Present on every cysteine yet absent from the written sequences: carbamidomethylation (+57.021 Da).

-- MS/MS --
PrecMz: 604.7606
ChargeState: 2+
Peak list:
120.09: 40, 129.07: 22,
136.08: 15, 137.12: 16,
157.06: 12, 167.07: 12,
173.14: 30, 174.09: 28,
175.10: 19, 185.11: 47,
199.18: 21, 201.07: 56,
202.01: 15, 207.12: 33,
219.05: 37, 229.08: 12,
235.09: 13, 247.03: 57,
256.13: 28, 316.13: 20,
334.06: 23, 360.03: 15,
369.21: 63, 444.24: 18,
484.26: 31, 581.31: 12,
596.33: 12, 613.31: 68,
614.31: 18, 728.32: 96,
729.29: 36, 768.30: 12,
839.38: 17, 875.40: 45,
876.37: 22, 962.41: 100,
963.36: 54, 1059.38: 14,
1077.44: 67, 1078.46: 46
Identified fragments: F immonium 120.09, y1-H2O 167.07, y1 185.11, a2 219.05, b2-H2O 229.08, b2 247.03, y2 256.13, b3-H2O 316.13, b3 334.06, y3 369.21, y4 484.26, y5 613.31, y5 isotope 614.31, y6 728.32, y6 isotope 729.29, y7 875.40, y7 isotope 876.37, y8 962.41, y8 isotope 963.36, y9-H2O 1059.38, y9 1077.44, y9 isotope 1078.46
Putative IDs: {"MDSFDEDLAR[+10.0083]": "firm, 99%"}
Chemical formula: C43[13C]6H75N9[15N]4O20S
Calculated monoisotopic mass: 1207.5055 Da
Precursor error: +1.0 ppm
Matched intensity: 72%
Bond coverage: 9 of 9
Protein match: Thyroid hormone receptor-associated protein 3 (THRAP3, Q9Y2W1)
Position in protein: 573-582
Species: Homo sapiens
Residues the ladder does not order: none

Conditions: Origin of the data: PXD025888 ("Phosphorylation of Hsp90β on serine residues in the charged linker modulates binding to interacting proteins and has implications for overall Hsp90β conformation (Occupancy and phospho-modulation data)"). Derived from Homo sapiens. Spectrometer: Orbitrap Fusion. Fragment tolerance: 0.5 m/z.